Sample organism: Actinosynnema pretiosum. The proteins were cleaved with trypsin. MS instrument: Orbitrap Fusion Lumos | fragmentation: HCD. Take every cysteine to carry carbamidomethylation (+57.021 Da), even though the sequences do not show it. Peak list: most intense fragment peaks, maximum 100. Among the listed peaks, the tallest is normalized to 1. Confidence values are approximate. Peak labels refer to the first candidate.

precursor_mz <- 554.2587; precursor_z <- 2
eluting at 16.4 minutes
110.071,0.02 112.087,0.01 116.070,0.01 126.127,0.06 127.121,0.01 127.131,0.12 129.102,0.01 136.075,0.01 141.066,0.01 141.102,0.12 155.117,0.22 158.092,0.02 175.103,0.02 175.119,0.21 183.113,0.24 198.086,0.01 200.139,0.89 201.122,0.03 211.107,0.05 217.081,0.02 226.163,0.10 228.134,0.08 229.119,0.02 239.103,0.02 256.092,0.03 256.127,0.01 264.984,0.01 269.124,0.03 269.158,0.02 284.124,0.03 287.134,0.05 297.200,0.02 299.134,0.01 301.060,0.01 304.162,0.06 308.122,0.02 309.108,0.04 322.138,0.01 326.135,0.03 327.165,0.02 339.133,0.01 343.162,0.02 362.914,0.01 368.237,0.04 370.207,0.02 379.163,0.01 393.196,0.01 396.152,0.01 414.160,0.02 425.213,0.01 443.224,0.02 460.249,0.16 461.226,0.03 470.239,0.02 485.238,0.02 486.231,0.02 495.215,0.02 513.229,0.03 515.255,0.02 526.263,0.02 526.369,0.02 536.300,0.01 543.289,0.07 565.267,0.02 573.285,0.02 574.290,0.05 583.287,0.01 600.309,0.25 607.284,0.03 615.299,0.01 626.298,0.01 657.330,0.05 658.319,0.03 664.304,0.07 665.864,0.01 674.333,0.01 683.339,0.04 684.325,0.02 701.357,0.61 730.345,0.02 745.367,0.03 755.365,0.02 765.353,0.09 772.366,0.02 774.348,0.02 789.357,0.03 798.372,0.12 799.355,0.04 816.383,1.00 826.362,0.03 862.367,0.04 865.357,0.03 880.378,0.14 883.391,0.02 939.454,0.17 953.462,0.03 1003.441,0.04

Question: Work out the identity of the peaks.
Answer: 112.087 imm. R-NH3, 158.092 y1-NH3, 175.119 y1, 200.139 a2, 211.107 b2-NH3, 228.134 b2, 287.134 y2-NH3, 304.162 y2, 326.135 b3-NH3, 343.162 b3, 443.224 y4-NH3, 460.249 y4, 543.289 y5-CH4SO, 600.309 y6-CH4SO, 607.284 y5, 664.304 y6, 701.357 y7-CH4SO, 765.353 y7, 816.383 y8-CH4SO, 862.367 y8-H2O, 880.378 y8

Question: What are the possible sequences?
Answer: NIDTGM[Oxidation]GVER
Match confidence: firm

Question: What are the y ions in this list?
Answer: y1, y2, y4, y5, y6, y7 and y8.

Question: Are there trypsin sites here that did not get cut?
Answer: No missed sites.